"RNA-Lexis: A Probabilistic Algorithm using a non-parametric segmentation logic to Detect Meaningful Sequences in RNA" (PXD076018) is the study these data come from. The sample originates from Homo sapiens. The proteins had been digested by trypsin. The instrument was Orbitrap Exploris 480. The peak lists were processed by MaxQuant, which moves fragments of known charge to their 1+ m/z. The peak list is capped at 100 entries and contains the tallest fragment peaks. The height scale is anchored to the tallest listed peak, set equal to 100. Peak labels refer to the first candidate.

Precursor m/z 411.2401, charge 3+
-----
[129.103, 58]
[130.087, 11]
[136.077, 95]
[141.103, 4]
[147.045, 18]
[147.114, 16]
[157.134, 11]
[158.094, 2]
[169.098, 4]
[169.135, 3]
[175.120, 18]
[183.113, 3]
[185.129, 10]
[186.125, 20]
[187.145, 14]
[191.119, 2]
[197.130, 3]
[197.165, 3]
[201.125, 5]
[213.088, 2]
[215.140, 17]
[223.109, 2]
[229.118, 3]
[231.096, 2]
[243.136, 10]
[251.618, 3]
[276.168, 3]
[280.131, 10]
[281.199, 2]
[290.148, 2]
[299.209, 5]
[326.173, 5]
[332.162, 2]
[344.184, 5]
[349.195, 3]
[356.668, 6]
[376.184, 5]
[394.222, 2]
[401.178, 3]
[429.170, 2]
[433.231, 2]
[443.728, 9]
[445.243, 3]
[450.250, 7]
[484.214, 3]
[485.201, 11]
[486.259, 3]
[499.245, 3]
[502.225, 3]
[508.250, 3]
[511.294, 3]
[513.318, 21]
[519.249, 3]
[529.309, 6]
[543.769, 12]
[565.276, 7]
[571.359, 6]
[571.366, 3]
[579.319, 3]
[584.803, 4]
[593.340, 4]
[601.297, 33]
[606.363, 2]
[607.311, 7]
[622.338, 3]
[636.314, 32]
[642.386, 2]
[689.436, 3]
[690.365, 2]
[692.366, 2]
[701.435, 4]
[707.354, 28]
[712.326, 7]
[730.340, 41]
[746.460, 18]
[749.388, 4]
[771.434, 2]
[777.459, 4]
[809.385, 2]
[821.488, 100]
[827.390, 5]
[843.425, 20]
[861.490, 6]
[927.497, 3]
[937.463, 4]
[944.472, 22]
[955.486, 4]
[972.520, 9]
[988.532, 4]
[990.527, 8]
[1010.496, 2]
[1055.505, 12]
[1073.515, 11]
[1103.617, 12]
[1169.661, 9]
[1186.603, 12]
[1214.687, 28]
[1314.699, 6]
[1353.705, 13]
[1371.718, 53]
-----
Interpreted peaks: 147.114 = y1 | 689.436 = y5 | 746.460 = y6 | 861.490 = y7 | 990.527 = y8 | 1103.617 = y9 | 486.259 = b4 | 972.520 = b8 | 129.103 = y1-H2O | 130.087 = y1-NH3 | 955.486 = b8-NH3
Proposed sequence: KLEDGPK(cam)FLK
Confidence in the match: speculative, 30%
Could also be: none in contention
Measured neutral mass: 1230.698 Da